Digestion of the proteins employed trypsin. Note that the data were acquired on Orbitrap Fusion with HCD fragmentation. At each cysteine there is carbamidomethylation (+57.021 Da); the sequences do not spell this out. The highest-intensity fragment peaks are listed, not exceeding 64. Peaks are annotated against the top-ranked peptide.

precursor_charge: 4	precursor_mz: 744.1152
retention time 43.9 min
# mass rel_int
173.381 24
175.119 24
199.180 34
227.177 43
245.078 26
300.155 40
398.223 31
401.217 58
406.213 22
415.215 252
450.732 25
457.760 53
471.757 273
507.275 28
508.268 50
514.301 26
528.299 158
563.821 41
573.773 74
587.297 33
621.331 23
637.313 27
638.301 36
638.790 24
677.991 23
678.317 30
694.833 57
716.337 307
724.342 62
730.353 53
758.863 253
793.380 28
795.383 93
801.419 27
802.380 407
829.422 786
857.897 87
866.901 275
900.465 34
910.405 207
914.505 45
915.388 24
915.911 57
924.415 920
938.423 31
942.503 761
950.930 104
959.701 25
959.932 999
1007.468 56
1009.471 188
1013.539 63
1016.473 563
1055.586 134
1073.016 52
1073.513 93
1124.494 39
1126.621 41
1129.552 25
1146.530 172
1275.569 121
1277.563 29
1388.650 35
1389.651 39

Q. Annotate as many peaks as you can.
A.
y1 175.12
int(LL-CO) 199.18
int(LL) 227.18
int(DE) 245.08
int(LAD) 300.16
b7-H2O²⁺ 406.21
b7²⁺ 415.22
b8²⁺ 471.76
y3 508.27
b9²⁺ 528.30
b10²⁺ 563.82
y9²⁺ 573.77
b5 587.30
b11²⁺ 621.33
y4 637.31
y10²⁺ 638.30
y18³⁺ 677.99
y11²⁺ 694.83
b6 716.34
y5 724.34
y12²⁺ 730.35
y13²⁺ 758.86
y14-H2O²⁺ 793.38
y6 795.38
y14²⁺ 802.38
b7 829.42
y15-H2O²⁺ 857.90
y15²⁺ 866.90
y7 910.41
a8 914.51
y16-NH3²⁺ 915.91
y16²⁺ 924.42
b8 942.50
y17-H2O²⁺ 950.93
y17²⁺ 959.93
y18-H2O²⁺ 1007.47
y8 1009.47
y18²⁺ 1016.47
b9 1055.59
y19²⁺ 1073.02
y19²⁺ M+1 1073.51
b10 1126.62
y20²⁺ 1129.55
y9 1146.53
y10 1275.57
y11 1388.65
y11 M+1 1389.65

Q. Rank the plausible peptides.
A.
1. FRDPAELLLADESGALEHVDASEFWR (very high, 99%)